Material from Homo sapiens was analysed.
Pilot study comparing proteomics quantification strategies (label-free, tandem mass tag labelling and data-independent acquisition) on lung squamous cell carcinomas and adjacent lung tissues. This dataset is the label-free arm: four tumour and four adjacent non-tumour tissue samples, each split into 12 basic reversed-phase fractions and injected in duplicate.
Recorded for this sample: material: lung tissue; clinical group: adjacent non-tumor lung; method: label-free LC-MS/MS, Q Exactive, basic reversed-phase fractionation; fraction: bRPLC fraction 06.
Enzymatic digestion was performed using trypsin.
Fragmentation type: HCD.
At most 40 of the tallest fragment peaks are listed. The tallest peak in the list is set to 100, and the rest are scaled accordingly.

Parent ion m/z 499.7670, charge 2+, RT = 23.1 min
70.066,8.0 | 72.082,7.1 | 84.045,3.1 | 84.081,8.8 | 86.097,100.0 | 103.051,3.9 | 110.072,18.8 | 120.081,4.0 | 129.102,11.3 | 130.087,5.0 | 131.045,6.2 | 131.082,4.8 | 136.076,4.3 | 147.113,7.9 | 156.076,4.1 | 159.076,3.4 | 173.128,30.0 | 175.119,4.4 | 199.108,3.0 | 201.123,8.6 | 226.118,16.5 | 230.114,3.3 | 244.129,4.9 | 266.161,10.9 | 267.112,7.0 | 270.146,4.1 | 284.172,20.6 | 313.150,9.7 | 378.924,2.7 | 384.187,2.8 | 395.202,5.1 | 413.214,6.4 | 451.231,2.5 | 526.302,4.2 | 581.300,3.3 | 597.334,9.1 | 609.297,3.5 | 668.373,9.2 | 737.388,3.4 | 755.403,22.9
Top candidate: [Carbamyl]-SISAALEHK (prob. 99%)
PTMs: carbamylation on the N-terminus
Precursor mass error: +0.2 ppm
Bonds covered: 8 of 8
Taxon: Homo sapiens
Precursor neutral mass: 997.519 Da
Stretches of unproven order: none
Fragment ions:
| m/z | ion |
|---|---|
| 147.113 | y1 |
| 284.172 | y2 |
| 413.214 | y3 |
| 526.302 | y4 |
| 597.334 | y5 |
| 668.373 | y6 |
| 755.403 | y7 |
| 131.045 | b1 |
| 244.129 | b2 |
| 129.102 | y1-H2O |
| 130.087 | y1-NH3 |
| 266.161 | y2-H2O |
| 395.202 | y3-H2O |
| 737.388 | y7-H2O |
| 226.118 | b2-H2O |
| 313.150 | b3-H2O |
| 384.187 | b4-H2O |
| 103.051 | a1 |
| 131.082 | internal SA-CO |
| 159.076 | internal SA |
| 173.128 | internal IS-CO |
| 201.123 | internal IS |
| 230.114 | internal SAA |
| 451.231 | internal ALEH |
| 84.045 | imm. E-H2O |
| 84.081 | imm. K-NH3 |
| 86.097 | imm. L/I |
| 110.072 | imm. H |